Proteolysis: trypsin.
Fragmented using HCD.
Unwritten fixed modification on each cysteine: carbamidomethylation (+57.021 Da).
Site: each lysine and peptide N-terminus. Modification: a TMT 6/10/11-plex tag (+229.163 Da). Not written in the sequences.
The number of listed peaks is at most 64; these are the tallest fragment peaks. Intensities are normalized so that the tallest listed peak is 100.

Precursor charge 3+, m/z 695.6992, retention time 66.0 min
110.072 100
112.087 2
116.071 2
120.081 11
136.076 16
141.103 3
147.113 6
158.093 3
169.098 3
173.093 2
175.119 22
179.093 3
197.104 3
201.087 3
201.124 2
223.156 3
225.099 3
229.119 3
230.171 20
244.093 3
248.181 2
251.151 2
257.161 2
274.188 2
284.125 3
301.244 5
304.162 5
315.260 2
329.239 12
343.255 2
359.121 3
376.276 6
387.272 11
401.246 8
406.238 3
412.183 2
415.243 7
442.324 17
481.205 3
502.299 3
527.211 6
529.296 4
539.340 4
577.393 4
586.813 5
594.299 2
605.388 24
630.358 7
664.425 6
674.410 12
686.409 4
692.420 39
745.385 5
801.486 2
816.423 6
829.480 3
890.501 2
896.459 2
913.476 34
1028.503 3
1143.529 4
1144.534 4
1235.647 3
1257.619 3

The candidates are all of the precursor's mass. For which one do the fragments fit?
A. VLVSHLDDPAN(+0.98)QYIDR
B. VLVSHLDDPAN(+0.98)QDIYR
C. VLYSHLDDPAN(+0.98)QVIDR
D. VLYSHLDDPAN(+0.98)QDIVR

VLYSHLDDPAN(+0.98)QDIVR (D). b and y ions with a match: 3 for A, 3 for B, 16 for C and 18 for D.

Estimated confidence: high
Annotation: [(110.072, "H immonium"), (112.087, "R-NH3 immonium"), (136.076, "Y immonium"), (141.103, "int(PA-CO)"), (158.093, "y1-NH3"), (169.098, "int(PA)"), (175.119, "y1"), (197.104, "int(SH-CO)"), (201.124, "int(LD-CO)"), (223.156, "int(HL-CO)"), (225.099, "int(SH)"), (229.119, "int(LD)"), (230.171, "whole tag"), (244.093, "int(N(+0.98)Q)"), (251.151, "int(HL)"), (257.161, "y2-NH3"), (274.188, "y2"), (284.125, "int(DPA)"), (301.244, "a1"), (329.239, "b1"), (359.121, "int(N(+0.98)QD)"), (387.272, "y3"), (406.238, "b5-H2O^2"), (412.183, "int(PAN(+0.98)Q)"), (415.243, "b5^2"), (442.324, "b2"), (481.205, "int(HLDD)"), (502.299, "y4"), (527.211, "int(PAN(+0.98)QD)"), (529.296, "b7^2"), (577.393, "a3"), (586.813, "b8^2"), (605.388, "b3"), (630.358, "y5"), (664.425, "a4"), (674.410, "b4-H2O"), (692.420, "b4"), (745.385, "y6"), (801.486, "a5"), (816.423, "y7"), (829.480, "b5"), (913.476, "y8"), (1028.503, "y9"), (1143.529, "y10"), (1144.534, "y10+i")]